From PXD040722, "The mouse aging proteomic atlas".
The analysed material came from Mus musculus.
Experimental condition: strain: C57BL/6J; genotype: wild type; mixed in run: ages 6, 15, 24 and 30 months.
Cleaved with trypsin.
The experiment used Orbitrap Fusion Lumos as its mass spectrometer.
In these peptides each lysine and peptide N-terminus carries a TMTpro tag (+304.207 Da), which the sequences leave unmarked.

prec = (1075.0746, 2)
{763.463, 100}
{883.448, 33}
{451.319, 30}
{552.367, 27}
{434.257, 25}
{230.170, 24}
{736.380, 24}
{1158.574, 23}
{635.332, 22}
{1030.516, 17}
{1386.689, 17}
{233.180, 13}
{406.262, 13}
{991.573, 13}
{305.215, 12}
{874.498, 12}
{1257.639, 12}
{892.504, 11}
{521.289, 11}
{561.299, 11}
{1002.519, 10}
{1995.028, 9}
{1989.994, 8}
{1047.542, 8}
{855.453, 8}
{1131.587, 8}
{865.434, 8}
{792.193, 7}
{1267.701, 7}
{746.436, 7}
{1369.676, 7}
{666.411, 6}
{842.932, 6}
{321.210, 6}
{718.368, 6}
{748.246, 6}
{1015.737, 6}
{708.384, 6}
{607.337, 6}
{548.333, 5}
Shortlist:
* ESNTFFQVEPNTK 99%
Modifications: only the fixed ones | Molecular formula: C84[13C]14H151N19[15N]4O30 | Theoretical neutral mass: 2148.1348 Da | Precursor mass error: -0.1 ppm | Intensity explained: 78% | Protein match: Ryanodine receptor 1 (Ryr1, E9PZQ0) | Stretches of unproven order: none
Ion assignments: [(305.215, "cleaved tag"), (406.262, "a1+"), (434.257, "b1+"), (451.319, "y1+"), (521.289, "b2+"), (552.367, "y2+"), (607.337, "a3+"), (635.332, "b3+"), (666.411, "y3+"), (708.384, "a4+"), (718.368, "b4-H2O+"), (736.380, "b4+"), (746.436, "y4-NH3+"), (763.463, "y4+"), (855.453, "a5+"), (865.434, "b5-H2O+"), (874.498, "y5-H2O+"), (883.448, "b5+"), (892.504, "y5+"), (991.573, "y6+"), (1002.519, "a6+"), (1030.516, "b6+"), (1158.574, "b7+"), (1257.639, "b8+"), (1386.689, "b9+")]